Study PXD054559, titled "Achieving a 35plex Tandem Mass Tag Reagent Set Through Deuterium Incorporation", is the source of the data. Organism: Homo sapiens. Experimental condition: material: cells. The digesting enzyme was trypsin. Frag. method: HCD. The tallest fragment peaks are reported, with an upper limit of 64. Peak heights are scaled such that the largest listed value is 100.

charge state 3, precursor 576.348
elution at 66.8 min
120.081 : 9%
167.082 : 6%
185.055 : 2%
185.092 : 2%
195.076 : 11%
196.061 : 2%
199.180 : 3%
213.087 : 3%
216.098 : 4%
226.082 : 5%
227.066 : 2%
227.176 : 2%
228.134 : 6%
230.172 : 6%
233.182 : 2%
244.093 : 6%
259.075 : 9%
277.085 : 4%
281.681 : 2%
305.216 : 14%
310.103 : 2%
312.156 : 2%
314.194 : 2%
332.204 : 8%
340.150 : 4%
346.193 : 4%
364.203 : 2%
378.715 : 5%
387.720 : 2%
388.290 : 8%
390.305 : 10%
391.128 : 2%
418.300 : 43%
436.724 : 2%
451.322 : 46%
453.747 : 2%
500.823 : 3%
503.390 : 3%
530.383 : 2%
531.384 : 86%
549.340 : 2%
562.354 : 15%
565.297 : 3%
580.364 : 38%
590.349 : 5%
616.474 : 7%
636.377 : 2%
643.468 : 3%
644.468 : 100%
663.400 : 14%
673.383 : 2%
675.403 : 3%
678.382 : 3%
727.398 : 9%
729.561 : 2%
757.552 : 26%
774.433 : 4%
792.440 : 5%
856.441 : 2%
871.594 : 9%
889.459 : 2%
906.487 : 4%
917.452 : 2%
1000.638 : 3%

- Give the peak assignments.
  y1 451.32
y2 580.36
y3 727.40
y3(2+) 364.20
y4 856.44
b1 418.30
b2 531.38
b3 644.47
b4 757.55
b5 871.59
b6 1000.64
y2-H2O 562.35
y2-H2O(2+) 281.68
y3-CH4SO 663.40
y3-CH4SO(2+) 332.20
y4-CH4SO 792.44
y5-CH4SO 906.49
a1 390.31
a2 503.39
a3 616.47
a4 729.56
internal-LL-CO 199.18
internal-NE-CO 216.10
internal-NE-H2O 226.08
internal-LL 227.18
internal-LN 228.13
internal-NE 244.09
internal-EM(ox)-H2O 259.08
internal-EM(ox) 277.09
internal-NEM(ox) 391.13
whole tag 305.22

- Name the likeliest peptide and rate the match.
  (tmtpro)-ILLLNEM(ox)EK(tmtpro)
Certainty: confident
Also possible: none

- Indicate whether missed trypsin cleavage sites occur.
  The peptide contains none.

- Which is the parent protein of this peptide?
  Glycogen debranching enzyme (AGL, P35573), residues 9 to 17.

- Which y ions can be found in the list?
  y1, y2, y3 and y4.

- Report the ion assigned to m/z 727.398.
  The m/z 727.398 peak is y3, meaning the last 3 residues (MEK), charge 1+.